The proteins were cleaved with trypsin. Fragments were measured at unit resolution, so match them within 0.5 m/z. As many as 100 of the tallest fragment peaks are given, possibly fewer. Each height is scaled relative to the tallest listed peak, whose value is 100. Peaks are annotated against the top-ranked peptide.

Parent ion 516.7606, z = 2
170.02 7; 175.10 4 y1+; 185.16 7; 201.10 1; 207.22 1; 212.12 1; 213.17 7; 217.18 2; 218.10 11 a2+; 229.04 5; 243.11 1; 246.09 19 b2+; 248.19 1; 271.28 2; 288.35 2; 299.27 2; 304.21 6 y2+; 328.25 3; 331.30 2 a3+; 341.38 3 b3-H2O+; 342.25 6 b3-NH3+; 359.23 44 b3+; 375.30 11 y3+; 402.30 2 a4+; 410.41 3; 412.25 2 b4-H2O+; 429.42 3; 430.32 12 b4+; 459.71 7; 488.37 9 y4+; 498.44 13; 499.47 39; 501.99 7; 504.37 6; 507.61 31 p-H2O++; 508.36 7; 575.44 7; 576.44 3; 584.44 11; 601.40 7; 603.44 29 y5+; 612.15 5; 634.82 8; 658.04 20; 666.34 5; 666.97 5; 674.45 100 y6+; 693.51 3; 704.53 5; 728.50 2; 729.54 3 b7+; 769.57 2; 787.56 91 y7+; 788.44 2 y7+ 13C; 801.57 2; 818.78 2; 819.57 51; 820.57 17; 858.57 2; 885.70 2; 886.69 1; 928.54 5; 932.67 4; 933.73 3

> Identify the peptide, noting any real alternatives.
NMLADIAER
Assignment confidence: confident

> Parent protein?
Glycosyl transferase, group 1 family protein (NWMN_1369, A0A0H3K8K7), residues 345 to 353.